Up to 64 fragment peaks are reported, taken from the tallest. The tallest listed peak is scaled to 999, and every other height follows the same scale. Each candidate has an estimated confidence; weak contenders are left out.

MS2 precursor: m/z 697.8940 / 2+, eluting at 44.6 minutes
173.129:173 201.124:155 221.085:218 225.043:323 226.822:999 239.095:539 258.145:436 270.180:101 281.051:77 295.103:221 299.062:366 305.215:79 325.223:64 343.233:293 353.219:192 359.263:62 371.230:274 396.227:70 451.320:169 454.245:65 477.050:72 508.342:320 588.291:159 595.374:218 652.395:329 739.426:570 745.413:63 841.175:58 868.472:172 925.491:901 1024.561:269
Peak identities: 173.129 is a2, 201.124 is b2, 258.145 is b3, 270.180 is internal-VGL, 305.215 is whole tag, 343.233 is a4, 353.219 is b4-H2O, 371.230 is b4, 451.320 is y1, 454.245 is y7-H2O++, 508.342 is y2, 595.374 is y3, 652.395 is y4, 739.426 is y5, 868.472 is y6, 925.491 is y7, 1024.561 is y8
Top hit: TVGLVGESGSGK[+304.2071] [0.99]
Modifications: a TMTpro tag on K12; Monoisotopic mass: 1393.7737 Da; Precursor error: -0.2 ppm; Cleavages seen: 10 of 11; Source protein: ABC-type dipeptide transport system, ATPase component (dppD, Q6MNM5); Protein's organism: Bdellovibrio bacteriovorus

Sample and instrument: The digestion used trypsin. MS used: Orbitrap Fusion Lumos.